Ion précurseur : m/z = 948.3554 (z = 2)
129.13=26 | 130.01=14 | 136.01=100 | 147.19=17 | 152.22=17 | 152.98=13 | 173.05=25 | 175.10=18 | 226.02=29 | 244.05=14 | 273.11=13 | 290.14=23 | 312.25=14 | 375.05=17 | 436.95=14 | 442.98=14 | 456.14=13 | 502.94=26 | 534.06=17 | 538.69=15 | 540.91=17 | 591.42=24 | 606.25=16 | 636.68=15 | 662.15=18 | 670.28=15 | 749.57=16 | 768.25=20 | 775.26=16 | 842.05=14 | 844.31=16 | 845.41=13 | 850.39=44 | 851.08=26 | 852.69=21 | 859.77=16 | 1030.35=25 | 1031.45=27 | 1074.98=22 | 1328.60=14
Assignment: KDELS(+79.97)DWS(+79.97)LAGEDDR
Conf.: high
Modified residues: phosphorylation on S5 and phosphorylation on S8; Bonds covered: 8 of 14; Protein: RNA-binding protein FXR1 (Fxr1, Q61584); Precursor neutral mass: 1894.696 Da
What each peak is:
129.13=26 ? | 130.01=14 ? | 136.01=100 ? | 147.19=17 ? | 152.22=17 ? | 152.98=13 ? | 173.05=25 ? | 175.10=18 y1 | 226.02=29 b2-H2O | 244.05=14 b2 | 273.11=13 y2-NH3 | 290.14=23 y2 | 312.25=14 ? | 375.05=17 ? | 436.95=14 ? | 442.98=14 ? | 456.14=13 ? | 502.94=26 ? | 534.06=17 y4 | 538.69=15 ? | 540.91=17 ? | 591.42=24 y5 | 606.25=16 ? | 636.68=15 ? | 662.15=18 y6 | 670.28=15 b6-H3PO4 | 749.57=16 ? | 768.25=20 b6 | 775.26=16 y7 | 842.05=14 ? | 844.31=16 y8-H3PO4 | 845.41=13 ? | 850.39=44 ? | 851.08=26 ? | 852.69=21 ? | 859.77=16 ? | 1030.35=25 y9-H3PO4 | 1031.45=27 ? | 1074.98=22 ? | 1328.60=14 ?

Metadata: Taxonomy: Mus musculus. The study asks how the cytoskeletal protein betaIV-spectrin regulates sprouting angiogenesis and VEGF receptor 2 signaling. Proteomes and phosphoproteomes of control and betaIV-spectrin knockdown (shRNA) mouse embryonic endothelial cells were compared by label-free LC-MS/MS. The sample: material: endothelial cells; extract: phosphopeptide enrichment, TiO2. Mass spectrometer used: Orbitrap Fusion Lumos. Expect fragment mass errors of up to 0.5 m/z.